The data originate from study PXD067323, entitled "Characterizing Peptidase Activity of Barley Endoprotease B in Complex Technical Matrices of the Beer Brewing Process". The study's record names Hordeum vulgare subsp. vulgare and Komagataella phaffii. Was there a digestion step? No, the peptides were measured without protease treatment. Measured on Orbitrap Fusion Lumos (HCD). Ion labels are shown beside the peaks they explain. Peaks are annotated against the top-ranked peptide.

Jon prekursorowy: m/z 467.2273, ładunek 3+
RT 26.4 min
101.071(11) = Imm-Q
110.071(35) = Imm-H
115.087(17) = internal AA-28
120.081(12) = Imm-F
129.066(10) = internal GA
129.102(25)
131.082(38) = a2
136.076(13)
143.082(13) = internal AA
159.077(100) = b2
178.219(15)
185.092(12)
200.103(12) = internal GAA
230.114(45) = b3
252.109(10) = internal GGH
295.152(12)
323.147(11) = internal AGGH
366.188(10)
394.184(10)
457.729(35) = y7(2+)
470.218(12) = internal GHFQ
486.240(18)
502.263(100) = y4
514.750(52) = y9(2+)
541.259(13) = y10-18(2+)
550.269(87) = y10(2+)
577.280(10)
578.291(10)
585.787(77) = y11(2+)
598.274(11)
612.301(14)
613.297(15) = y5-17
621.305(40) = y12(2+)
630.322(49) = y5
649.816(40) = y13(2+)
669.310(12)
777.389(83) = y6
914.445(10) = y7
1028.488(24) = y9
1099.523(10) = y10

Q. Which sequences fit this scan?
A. TGAAAGGHFQPTRE
Match probability: 0.99